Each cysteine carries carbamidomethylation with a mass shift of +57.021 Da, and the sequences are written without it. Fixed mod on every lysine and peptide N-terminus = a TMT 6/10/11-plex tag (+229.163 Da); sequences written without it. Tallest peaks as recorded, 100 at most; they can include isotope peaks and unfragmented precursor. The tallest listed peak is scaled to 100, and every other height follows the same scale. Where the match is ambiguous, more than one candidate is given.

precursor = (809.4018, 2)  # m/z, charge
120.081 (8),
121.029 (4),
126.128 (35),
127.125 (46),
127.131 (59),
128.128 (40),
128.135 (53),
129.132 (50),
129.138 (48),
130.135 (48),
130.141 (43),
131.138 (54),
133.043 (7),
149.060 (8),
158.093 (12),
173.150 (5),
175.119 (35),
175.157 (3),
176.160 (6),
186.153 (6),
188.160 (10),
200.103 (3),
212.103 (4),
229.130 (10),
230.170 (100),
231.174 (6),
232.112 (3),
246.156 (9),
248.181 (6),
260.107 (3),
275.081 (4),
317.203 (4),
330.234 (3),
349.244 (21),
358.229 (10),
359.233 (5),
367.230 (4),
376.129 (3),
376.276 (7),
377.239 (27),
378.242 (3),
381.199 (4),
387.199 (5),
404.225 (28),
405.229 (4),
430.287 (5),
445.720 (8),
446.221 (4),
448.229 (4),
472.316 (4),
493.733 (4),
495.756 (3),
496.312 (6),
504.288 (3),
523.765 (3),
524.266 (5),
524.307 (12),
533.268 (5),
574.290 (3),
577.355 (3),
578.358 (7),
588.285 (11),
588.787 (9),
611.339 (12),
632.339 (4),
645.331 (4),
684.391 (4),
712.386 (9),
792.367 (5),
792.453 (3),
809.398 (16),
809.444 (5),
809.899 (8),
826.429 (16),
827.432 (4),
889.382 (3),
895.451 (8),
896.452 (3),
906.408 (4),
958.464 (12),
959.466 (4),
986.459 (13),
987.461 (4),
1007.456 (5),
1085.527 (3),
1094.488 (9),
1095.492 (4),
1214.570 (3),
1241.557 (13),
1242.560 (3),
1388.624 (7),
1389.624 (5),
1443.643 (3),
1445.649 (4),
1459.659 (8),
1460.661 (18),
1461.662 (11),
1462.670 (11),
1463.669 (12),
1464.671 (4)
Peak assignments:
m/z 175.119: y1
m/z 246.156: y2
m/z 404.225: y4
m/z 533.268: y5
m/z 632.339: y6
m/z 792.367: y7
m/z 906.408: y8
m/z 1007.456: y9
m/z 1094.488: y10
m/z 1241.557: y11
m/z 377.239: b1
m/z 524.307: b2
m/z 611.339: b3
m/z 712.386: b4
m/z 826.429: b5
m/z 986.459: b6
m/z 1085.527: b7
m/z 1214.570: b8
m/z 158.093: y1-NH3
m/z 229.130: y2-NH3
m/z 387.199: y4-NH3
m/z 889.382: y8-NH3
m/z 349.244: a1
m/z 496.312: a2
m/z 684.391: a4
m/z 958.464: a6
m/z 809.398: parent^2+
m/z 232.112: internal-CV-CO
m/z 260.107: internal-CV
m/z 275.081: internal-NC
m/z 376.129: internal-TNC
m/z 120.081: F immonium
m/z 133.043: C(cam) immonium
m/z 230.170: intact tag
m/z 126.128: reporter
m/z 127.125: reporter
m/z 127.131: reporter
m/z 128.128: reporter
m/z 128.135: reporter
m/z 129.132: reporter
m/z 129.138: reporter
m/z 130.135: reporter
m/z 130.141: reporter
m/z 131.138: reporter
m/z 231.174: intact tag isotope
m/z 378.242: b1 isotope
m/z 405.229: y4 isotope
m/z 809.899: parent^2+ isotope
m/z 827.432: b5 isotope
m/z 959.466: a6 isotope
m/z 987.461: b6 isotope
m/z 1095.492: y10 isotope
m/z 1242.560: y11 isotope
Best hit: FFSTNCVEGTAR, 99%
Mods: only the fixed ones
Elemental formula: C67[13C]4H109N18[15N]O22S
Theoretical neutral mass: 1616.7820 Da
Precursor error: +4.4 ppm
Intensity explained: 78%
Cleavages seen: 10 of 11
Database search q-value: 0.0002
Neutral mass: 1616.789 Da

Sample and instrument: Organism(s): Mus musculus. Conditions of this sample: material: spinal cord, Triton X-100 insoluble fraction; extract: 0.5% Triton X-100 insoluble fraction. Digested with trypsin. Measured on Orbitrap Fusion Lumos.